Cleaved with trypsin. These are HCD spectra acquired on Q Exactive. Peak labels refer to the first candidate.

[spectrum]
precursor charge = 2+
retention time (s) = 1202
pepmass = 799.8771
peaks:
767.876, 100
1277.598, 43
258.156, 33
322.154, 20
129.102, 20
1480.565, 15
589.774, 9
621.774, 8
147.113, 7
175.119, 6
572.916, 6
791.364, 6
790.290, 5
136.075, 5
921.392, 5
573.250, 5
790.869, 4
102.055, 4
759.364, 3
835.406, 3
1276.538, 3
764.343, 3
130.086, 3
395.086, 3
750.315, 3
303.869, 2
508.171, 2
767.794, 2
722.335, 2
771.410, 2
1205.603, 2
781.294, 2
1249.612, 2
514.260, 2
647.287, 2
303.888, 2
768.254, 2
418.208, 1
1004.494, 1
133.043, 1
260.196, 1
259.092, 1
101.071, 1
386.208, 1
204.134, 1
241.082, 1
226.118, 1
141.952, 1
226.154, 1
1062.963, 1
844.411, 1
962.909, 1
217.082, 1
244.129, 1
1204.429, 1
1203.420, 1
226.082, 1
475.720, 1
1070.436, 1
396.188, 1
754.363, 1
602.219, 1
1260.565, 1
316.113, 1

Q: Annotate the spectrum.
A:
175.119  y1
322.154  y2
835.406  y6
418.208  y6++
475.720  y7++
621.774  y9++
764.343  b6
1277.598  b10
258.156  y2-CH4SO
771.410  y6-CH4SO
386.208  y6-CH4SO++
589.774  y9-CH4SO++
1260.565  b10-NH3
1249.612  a10
767.876  p-CH4SO++
790.869  p-H2O++
791.364  p-NH3++
514.260  internal EDLR
102.055  immonium E
136.075  immonium Y

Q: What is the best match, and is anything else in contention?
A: LKDYEDLREDM[Oxidation]R (99%)

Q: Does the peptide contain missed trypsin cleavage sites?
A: Yes: after K2 and R8 (2 in all).

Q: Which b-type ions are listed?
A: b6 and b10.

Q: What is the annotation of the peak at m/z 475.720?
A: m/z 475.720 is y7++: the last 7 residues (DLREDMR), charge 2+.